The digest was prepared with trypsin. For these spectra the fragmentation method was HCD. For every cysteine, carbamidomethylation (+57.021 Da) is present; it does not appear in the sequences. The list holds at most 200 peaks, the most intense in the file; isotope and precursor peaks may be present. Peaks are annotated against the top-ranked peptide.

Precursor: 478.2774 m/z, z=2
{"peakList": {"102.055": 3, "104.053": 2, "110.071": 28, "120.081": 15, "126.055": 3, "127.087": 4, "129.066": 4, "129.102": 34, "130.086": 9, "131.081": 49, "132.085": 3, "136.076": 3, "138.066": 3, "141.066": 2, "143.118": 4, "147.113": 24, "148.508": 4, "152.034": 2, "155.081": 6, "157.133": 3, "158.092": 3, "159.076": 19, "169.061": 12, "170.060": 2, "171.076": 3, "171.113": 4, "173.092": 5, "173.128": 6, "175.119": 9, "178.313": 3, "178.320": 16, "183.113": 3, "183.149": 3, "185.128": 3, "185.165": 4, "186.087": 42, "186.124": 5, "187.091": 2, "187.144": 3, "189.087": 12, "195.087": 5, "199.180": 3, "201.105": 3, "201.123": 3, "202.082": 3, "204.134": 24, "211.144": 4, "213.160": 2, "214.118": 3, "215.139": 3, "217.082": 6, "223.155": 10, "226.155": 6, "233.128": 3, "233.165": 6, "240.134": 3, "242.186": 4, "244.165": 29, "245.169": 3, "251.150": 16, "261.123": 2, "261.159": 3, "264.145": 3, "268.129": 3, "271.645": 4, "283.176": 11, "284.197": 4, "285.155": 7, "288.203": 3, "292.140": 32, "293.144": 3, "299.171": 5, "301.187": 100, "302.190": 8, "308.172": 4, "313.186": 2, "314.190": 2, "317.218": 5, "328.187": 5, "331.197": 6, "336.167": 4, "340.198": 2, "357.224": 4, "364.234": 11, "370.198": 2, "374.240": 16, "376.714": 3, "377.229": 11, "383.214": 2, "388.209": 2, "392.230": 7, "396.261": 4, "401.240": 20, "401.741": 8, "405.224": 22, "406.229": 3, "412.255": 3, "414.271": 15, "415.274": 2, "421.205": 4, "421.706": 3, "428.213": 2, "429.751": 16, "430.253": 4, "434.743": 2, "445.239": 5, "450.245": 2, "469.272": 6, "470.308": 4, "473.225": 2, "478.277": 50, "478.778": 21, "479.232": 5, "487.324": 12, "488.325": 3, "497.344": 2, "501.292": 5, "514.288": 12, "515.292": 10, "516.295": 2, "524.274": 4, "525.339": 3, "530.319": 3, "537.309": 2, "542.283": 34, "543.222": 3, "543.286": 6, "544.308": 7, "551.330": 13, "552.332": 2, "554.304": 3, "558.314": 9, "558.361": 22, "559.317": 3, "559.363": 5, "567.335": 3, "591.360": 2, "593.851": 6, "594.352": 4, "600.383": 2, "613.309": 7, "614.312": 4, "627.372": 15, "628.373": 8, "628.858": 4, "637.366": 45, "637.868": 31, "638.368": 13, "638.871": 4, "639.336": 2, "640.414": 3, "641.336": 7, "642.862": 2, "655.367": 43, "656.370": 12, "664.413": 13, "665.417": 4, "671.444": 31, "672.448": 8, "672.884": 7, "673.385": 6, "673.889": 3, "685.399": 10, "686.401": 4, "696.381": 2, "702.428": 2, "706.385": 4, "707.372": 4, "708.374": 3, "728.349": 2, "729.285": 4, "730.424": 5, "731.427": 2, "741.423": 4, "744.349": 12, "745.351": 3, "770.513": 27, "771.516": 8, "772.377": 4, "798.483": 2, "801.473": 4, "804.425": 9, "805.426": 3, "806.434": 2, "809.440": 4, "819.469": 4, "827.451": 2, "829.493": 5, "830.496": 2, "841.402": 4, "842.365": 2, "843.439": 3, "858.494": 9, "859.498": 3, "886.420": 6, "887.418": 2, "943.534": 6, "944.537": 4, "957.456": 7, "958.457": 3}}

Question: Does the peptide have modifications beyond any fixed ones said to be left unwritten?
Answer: No modification to report.

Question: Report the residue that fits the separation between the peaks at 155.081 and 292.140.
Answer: A gap of 137.059 fits histidine (H), residue mass 137.059.

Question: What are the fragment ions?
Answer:
- 301.187: y3
- 478.277: prec++
- 655.367: b6
- 542.283: b5
- 129.102: y1-H2O
- 292.140: b3
- 110.071: imm(H)
- 204.134: y2
- 147.113: y1
- 405.224: b4
- 478.778: prec++ 13C
- 401.240: y7++
- 429.751: y8++
- 251.150: int HI
- 627.372: a6
- 414.271: y4
- 551.330: y5
- 664.413: y6
- 514.288: a5
- 656.370: b6 13C
- 364.234: int IHL
- 377.229: a4
- 283.176: y3-H2O
- 223.155: int HI-CO
- 130.086: y1-NH3
- 858.494: y8
- 302.190: y3 13C
- 401.741: y7++ 13C
- 628.373: a6 13C
- 155.081: b2
- 469.272: prec-H2O++
- 543.286: b5 13C
- 195.087: int GH
- 501.292: int HIHL
- 186.124: y2-H2O
- 328.187: b6++
- 430.253: y8++ 13C
- 665.417: y6 13C
- 308.172: int GHI
- 809.440: b8
- 524.274: b5-H2O
- 127.087: a2
- 211.144: int LP
- 801.473: y7
- 396.261: y4-H2O
- 271.645: b5++
- 406.229: b4 13C
- 264.145: a3
- 376.714: b7++
- 293.144: b3 13C
- 183.149: int LP-CO
- 859.498: y8 13C
- 552.332: y5 13C
- 415.274: y4 13C
- 388.209: int HIH

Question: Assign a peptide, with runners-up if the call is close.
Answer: PGHIHLPGK, 99%

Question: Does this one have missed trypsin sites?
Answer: The peptide contains none.

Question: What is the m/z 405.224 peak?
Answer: You are looking at b4 at m/z 405.224, which corresponds to the first 4 residues (PGHI), charge 1+.